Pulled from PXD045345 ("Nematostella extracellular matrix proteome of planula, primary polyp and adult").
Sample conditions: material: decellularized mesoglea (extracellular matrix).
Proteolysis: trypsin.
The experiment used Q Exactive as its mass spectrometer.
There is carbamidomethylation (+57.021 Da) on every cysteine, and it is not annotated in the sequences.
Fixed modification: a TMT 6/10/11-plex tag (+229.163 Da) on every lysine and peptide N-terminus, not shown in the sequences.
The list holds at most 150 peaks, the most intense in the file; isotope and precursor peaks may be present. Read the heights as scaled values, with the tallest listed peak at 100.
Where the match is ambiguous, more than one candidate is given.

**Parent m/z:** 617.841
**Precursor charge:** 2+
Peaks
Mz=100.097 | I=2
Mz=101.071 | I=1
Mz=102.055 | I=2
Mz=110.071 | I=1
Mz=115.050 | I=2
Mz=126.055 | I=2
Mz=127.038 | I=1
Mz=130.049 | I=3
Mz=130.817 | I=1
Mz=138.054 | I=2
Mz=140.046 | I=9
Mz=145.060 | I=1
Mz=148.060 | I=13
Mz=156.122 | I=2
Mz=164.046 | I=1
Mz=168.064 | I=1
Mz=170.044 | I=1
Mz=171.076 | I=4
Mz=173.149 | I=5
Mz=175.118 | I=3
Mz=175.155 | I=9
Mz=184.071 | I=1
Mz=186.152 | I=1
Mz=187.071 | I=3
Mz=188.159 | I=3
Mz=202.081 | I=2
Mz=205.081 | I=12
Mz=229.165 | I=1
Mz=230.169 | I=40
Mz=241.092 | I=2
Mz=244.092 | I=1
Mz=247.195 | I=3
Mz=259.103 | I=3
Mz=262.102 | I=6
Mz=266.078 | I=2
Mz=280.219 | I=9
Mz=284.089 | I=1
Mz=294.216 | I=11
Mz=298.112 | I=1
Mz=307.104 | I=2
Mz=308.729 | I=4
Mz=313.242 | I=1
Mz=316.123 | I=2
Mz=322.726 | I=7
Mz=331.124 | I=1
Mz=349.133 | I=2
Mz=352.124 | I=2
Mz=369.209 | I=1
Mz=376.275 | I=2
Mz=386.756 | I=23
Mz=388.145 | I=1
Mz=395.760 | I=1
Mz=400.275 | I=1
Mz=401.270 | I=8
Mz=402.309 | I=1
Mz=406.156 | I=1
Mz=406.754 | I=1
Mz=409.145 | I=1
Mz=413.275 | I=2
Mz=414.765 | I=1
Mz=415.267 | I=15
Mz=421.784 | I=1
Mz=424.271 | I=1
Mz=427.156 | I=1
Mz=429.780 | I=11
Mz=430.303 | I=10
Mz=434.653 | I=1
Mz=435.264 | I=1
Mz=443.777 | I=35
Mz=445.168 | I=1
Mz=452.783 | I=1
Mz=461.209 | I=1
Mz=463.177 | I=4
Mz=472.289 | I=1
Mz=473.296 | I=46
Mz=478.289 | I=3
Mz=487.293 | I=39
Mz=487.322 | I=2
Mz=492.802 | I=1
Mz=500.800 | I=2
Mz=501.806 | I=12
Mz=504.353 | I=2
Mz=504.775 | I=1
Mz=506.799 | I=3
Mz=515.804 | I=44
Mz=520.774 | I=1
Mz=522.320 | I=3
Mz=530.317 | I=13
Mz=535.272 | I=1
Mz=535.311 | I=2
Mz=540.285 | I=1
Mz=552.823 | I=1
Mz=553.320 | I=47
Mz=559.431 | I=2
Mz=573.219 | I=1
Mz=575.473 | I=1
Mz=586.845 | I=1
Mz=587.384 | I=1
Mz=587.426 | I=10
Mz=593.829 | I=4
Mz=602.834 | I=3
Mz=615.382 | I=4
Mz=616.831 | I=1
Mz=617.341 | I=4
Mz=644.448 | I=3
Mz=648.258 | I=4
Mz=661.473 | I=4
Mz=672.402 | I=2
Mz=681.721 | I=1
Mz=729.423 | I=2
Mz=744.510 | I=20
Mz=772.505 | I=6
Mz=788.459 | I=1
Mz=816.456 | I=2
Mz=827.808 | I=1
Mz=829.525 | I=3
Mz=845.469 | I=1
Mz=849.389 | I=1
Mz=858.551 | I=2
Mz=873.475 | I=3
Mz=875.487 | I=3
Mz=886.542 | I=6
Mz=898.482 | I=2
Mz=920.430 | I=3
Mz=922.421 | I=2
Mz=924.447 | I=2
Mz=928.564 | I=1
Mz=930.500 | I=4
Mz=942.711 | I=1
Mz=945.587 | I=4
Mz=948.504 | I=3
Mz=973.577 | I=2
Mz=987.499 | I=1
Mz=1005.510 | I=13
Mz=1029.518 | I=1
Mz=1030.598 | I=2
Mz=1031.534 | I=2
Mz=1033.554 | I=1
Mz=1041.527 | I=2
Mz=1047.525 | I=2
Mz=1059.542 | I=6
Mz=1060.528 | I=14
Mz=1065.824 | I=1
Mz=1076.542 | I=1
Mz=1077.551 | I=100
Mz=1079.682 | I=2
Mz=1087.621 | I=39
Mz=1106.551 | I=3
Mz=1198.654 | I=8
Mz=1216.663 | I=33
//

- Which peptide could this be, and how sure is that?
  KGQGGSGGE
Estimated confidence: 0.99

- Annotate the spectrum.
  y1 148.060
y2 205.081
y3 262.102
y4 349.133
y5 406.156
y6 463.177
y8 648.258
b1 587.426
b2 644.448
b3 772.505
b4 829.525
b4(2+) 415.267
b5 886.542
b5(2+) 443.777
b6 973.577
b6(2+) 487.293
b7 1030.598
b7(2+) 515.804
b8 1087.621
y1-H2O 130.049
y2-H2O 187.071
y3-H2O 244.092
y4-H2O 331.124
y5-H2O 388.145
y6-H2O 445.168
y7-H2O 573.219
b4-NH3(2+) 406.754
b5-NH3(2+) 435.264
b6-H2O(2+) 478.289
b7-H2O(2+) 506.799
b8-H2O(2+) 535.311
a1 559.431
a3 744.510
a5 858.551
a6 945.587
internal GGS-H2O 184.071
internal GGS 202.081
internal GGSG 259.103
immonium Q 101.071
immonium E 102.055
cleaved tag 230.169

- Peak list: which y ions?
  y1, y2, y3, y4, y5, y6 and y8.

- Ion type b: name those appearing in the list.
  b1, b2, b3, b4, b5, b6, b7 and b8.

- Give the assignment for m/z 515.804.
  The peak at m/z 515.804 is the ion b7(2+), which here means the first 7 residues (KGQGGSG), charge 2+.

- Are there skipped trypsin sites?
  1, C-terminal to K1.